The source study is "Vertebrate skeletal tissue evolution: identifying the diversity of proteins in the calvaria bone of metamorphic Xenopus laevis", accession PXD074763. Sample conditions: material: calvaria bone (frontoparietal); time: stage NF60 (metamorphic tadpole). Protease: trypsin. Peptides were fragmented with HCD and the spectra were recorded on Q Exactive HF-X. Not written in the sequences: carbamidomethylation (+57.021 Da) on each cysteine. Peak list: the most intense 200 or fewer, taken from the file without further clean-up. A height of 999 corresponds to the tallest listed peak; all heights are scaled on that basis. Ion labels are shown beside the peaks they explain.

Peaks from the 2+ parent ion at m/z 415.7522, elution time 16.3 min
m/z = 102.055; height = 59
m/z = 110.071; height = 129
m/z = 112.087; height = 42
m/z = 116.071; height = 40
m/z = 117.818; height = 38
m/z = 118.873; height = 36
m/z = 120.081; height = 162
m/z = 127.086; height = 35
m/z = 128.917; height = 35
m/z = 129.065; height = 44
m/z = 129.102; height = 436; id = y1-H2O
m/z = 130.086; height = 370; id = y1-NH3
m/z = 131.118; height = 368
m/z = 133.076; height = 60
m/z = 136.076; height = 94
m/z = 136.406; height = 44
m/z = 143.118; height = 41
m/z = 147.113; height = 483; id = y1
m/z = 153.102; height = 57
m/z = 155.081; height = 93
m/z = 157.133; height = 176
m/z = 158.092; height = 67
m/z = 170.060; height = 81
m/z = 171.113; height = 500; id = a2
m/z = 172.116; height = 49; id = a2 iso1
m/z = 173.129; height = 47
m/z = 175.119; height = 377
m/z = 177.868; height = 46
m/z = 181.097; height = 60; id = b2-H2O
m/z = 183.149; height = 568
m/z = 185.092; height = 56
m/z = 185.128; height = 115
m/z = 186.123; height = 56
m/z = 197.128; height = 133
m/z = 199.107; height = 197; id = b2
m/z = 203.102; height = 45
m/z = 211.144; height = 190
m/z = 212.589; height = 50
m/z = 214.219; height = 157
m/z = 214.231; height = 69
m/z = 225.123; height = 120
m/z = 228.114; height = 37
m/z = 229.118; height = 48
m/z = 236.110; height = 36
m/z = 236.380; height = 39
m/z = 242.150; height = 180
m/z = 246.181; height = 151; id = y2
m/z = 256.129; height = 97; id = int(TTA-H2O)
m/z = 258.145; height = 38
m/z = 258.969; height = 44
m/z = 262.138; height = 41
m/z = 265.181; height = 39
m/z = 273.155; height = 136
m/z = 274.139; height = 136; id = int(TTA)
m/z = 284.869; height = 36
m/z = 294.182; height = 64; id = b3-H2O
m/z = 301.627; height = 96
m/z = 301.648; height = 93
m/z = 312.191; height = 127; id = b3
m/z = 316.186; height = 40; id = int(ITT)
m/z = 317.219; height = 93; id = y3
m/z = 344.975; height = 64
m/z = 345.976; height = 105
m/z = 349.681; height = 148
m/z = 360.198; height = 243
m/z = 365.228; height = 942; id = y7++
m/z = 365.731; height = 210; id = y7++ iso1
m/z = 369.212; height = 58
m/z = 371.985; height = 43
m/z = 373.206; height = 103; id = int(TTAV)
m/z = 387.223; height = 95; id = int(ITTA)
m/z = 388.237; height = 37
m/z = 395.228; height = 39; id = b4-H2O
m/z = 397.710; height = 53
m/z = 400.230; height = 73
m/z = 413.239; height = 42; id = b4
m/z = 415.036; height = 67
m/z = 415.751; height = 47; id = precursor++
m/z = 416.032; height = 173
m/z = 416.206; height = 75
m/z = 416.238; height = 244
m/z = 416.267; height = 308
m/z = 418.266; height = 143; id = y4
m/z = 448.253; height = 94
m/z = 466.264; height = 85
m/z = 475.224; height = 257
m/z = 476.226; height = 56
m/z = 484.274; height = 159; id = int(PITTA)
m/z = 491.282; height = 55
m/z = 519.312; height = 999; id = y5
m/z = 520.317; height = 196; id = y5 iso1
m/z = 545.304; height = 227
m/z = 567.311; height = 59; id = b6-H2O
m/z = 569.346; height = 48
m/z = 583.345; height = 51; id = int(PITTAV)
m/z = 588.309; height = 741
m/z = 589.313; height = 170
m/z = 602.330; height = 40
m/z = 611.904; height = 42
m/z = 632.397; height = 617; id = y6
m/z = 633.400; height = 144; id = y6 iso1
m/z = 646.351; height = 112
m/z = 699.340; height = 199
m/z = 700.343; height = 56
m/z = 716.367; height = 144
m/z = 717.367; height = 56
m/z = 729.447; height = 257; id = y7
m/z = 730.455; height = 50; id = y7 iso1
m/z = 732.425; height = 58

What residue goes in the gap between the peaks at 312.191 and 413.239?
Here the gap is 101.048, a match for threonine (T) with its residue mass of 101.048.

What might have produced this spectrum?
* TPITTAVK, firm, 99%

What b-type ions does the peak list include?
b2, b3 and b4.

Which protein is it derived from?
Platelet-derived growth factor receptor-like protein (pdgfrl.2.L, A0A1L8G875), residues 37 to 44.

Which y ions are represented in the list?
y1, y2, y3, y4, y5, y6 and y7.